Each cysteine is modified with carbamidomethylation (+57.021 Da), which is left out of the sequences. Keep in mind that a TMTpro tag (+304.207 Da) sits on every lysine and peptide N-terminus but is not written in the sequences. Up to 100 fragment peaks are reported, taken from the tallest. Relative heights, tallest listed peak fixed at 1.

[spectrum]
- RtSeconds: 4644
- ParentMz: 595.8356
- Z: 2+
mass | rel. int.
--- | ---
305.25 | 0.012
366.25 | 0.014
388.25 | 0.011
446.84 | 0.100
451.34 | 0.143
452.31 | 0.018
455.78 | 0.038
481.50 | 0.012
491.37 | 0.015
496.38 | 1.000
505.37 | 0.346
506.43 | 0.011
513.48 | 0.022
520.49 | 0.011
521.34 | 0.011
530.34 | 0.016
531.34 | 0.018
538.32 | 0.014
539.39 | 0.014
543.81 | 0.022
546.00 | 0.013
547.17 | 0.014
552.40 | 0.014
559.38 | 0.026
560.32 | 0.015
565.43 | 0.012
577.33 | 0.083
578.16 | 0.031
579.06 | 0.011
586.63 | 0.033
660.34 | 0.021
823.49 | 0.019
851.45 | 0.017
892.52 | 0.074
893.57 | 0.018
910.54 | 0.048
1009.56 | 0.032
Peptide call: IIEYSVY (0.75)
Assignments: {"b5-H2O+": 892.52, "b5+": 910.54, "b6+": 1009.56, "b2-H2O+": 513.48, "b4+": 823.49, "b5-H2O+ isotope": 893.57}

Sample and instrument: Organism of origin: Homo sapiens. For digestion, trypsin was used. The instrument was Orbitrap Eclipse, and the fragmentation method was CID. Expect fragment mass errors of up to 0.5 m/z.